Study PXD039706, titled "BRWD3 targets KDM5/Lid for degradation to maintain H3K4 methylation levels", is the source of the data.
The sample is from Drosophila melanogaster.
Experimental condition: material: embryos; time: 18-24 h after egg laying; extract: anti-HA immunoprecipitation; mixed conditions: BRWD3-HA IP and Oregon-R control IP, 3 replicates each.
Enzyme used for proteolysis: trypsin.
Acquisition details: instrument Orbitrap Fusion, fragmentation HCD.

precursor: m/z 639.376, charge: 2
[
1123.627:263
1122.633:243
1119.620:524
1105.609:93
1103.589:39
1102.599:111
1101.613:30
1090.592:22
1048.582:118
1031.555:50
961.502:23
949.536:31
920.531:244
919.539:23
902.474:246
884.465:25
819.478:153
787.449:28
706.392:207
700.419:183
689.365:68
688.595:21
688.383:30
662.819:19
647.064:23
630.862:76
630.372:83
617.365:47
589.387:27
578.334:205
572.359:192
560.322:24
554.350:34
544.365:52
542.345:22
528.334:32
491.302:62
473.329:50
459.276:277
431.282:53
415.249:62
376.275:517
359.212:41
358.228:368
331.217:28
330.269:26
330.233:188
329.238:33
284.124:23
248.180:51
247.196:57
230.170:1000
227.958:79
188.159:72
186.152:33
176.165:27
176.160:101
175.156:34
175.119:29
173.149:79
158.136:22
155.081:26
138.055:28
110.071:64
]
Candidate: (tmt)-QTLQSDK(tmt) - 99%
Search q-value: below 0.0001; From protein: Nucleolar protein 14 homolog (l(3)07882, Q9VEJ2); Location: 814-820; Organism: Drosophila melanogaster
Explained peaks:
ion	m/z
y1	376.275
y2	491.302
y3	578.334
y4	706.392
y5	819.478
y6	920.531
b1	358.228
b2	459.276
b3	572.359
b4	700.419
b5	787.449
b6	902.474
y3-H2O	560.322
y4-H2O	688.383
y4-NH3	689.365
b3-H2O	554.350
b6-H2O	884.465
a1	330.233
a2	431.282
a3	544.365
precursor-H2O^2+	630.372
precursor-NH3^2+	630.862
tag ion	230.170